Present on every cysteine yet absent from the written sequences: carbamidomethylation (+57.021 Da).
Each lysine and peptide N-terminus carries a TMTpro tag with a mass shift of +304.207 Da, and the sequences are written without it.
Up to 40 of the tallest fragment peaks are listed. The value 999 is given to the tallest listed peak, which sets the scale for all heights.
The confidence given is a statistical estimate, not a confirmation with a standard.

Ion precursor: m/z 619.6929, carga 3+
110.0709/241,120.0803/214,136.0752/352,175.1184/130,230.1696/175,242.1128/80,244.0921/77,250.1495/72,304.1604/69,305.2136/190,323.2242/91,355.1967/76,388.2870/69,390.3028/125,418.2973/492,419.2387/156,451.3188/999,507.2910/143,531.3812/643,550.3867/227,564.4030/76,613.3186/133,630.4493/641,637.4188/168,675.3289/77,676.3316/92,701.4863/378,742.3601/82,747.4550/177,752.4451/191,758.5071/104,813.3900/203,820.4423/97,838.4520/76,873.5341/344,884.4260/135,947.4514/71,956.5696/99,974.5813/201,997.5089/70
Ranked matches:
1. ILVAGDTMDSVK, firm, 99%
Molecular formula: C69[13C]14H143N15[15N]4O25S
Precursor mass error: -0.3 ppm
Share of listed intensity explained: 61%
Cleavages seen: 11 of 11
Species: Mus musculus
Neutral mass: 1856.057 Da
Order not shown by the fragments: none
Explained peaks: 244.0921 (int AGD) | 305.2136 (tag ion) | 390.3028 (a1) | 418.2973 (b1) | 451.3188 (y1) | 531.3812 (b2) | 550.3867 (y2) | 630.4493 (b3) | 637.4188 (y3) | 701.4863 (b4) | 752.4451 (y4) | 758.5071 (b5) | 873.5341 (b6) | 956.5696 (b7-H2O) | 974.5813 (b7)
Likely also present: ILTDYGFEGHPFR, 3+, precursor 619.33. Ions: 175.1184 (y1) | 419.2387 (y3) | 613.3186 (y5) | 742.3601 (y6) | 747.4550 (b4)

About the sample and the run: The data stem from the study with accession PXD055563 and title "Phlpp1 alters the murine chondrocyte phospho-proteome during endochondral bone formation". Sample origin: Mus musculus. Recorded for this sample: material: chondrocytes; extract: total protein (unenriched); fraction: 10. The protease used was trypsin. The peptides were measured on Orbitrap Fusion Lumos.